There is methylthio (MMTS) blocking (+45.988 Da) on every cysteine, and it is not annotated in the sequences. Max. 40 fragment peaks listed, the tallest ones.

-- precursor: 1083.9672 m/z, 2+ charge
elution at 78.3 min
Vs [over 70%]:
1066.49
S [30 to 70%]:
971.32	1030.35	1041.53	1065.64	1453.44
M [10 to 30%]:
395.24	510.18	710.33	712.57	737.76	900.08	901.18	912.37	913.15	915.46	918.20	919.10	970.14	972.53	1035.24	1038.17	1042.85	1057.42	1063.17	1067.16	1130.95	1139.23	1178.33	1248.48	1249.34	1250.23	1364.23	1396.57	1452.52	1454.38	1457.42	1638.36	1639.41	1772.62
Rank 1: DIDADGQGFCQGGFSIDFTK [fairly high]
Mods: only the fixed ones; Molecular formula: C93H135N23O33S2; Theoretical neutral mass: 2165.9034 Da; Precursor error: +7.6 ppm; Matched intensity: 29%; From protein: Integrin alpha-V (ITGAV, P06756); Taxon: Homo sapiens; Precursor neutral mass: 2165.920 Da; Cleavage: one end was not made by the enzyme
Ions assigned:
395.24: y3
510.18: y4
710.33: y6
901.18: b9-18
912.37: y17^2
970.14: y18^2
971.32: y9
1178.33: b11-18
1248.48: y11
1249.34: y11 isotope
1452.52: y13
1457.42: b14
1772.62: b17

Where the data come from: The study's record names Caenorhabditis elegans and Homo sapiens. The proteins were cleaved with trypsin. Ions fragmented via CID. Fragment masses are of low resolution, good to about 0.5 m/z.